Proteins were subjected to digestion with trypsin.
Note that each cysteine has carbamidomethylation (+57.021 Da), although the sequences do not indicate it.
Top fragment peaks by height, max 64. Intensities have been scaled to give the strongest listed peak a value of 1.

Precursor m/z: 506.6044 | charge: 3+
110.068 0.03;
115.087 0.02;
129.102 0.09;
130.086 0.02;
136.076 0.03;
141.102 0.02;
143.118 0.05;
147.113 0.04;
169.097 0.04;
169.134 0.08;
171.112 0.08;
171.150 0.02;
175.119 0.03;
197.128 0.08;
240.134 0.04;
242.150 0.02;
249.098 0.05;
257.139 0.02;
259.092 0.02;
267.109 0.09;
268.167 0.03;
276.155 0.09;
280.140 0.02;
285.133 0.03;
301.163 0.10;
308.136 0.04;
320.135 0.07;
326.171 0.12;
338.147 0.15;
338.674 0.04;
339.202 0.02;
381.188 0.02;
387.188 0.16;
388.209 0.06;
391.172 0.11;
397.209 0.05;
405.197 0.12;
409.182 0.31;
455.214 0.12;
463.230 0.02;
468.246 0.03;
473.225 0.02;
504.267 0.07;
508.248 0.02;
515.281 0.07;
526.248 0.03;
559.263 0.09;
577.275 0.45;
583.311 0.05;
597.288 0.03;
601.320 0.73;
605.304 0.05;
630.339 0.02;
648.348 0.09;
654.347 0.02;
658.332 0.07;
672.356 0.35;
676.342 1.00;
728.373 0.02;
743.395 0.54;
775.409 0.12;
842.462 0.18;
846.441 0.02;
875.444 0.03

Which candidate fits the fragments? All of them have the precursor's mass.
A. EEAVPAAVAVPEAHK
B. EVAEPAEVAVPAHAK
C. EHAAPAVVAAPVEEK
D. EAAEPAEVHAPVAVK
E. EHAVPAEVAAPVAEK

Result: C, EHAAPAVVAAPVEEK. Matched b and y ions stand at 4 for A, 3 for B, 18 for C, 1 for D and 5 for E.

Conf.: very high
Explained peaks:
m/z 676.342: b7
m/z 601.320: y5
m/z 743.395: y7
m/z 577.275: b6
m/z 672.356: y6
m/z 409.182: b4
m/z 842.462: y8
m/z 387.188: y3-H2O
m/z 338.147: b3
m/z 405.197: y3
m/z 775.409: b8
m/z 326.171: PVE internal
m/z 455.214: PVEE internal
m/z 391.172: b4-H2O
m/z 301.163: y5²⁺
m/z 276.155: y2
m/z 648.348: a7
m/z 559.263: b6-H2O
m/z 267.109: b2
m/z 129.102: y1-H2O
m/z 171.112: AV internal
m/z 197.128: PV internal
m/z 169.134: PV-CO internal
m/z 504.267: y4
m/z 320.135: b3-H2O
m/z 658.332: b7-H2O
m/z 388.209: b8²⁺
m/z 249.098: b2-H2O
m/z 397.209: APVE internal
m/z 583.311: y5-H2O
m/z 143.118: AV-CO internal
m/z 147.113: y1
m/z 240.134: AAP internal
m/z 338.674: b7²⁺
m/z 169.097: AP internal
m/z 268.167: PAV internal
m/z 280.140: HAA internal
m/z 654.347: y6-H2O
m/z 846.441: b9
m/z 259.092: EE internal
m/z 130.086: y1-NH3
m/z 242.150: VAA internal
m/z 339.202: APAV internal
m/z 381.188: a4
m/z 141.102: AP-CO internal